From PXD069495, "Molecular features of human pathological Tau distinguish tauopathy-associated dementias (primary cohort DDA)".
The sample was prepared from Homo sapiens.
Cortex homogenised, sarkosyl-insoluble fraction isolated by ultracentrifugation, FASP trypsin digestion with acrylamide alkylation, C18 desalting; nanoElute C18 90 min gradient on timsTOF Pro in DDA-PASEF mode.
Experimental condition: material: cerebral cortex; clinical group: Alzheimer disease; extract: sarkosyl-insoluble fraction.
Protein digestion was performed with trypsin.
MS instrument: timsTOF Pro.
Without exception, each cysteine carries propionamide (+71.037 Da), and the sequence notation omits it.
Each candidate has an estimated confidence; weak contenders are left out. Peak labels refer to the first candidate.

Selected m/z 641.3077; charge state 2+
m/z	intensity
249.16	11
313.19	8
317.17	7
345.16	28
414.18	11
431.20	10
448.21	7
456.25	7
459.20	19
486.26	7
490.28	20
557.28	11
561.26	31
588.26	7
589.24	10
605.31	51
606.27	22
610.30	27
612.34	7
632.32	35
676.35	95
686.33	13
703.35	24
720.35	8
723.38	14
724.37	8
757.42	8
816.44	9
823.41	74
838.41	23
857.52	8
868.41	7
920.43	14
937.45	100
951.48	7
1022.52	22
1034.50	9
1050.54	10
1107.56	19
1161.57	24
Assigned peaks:
mz,ion
937.45,y8+
676.35,y6+
823.41,y7+
605.31,y5+
345.16,b3+
606.27,b5+
490.28,y4+
1107.56,y10+
459.20,b4+
920.43,y8-NH3+
431.20,ADLM internal
589.24,b5-NH3+
1050.54,y9+
588.26,b5-H2O+
317.17,a3+
Peptide call: CGLNFADLMAR, almost certain, 99%
Mods: only the fixed ones
Formula: C54H88N16O16S2
Calculated mass: 1280.6006 Da
Mass error: +0.2 ppm
Matched intensity: 58%
Bond coverage: 7 of 10
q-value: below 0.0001
Protein: Synaptic vesicle membrane protein VAT-1 homolog (VAT1, Q99536)
Location: 86-96
Species: Homo sapiens
Precursor neutral mass: 1280.601 Da
Termini: one end was not made by the enzyme
Order taken from the database: L8-R11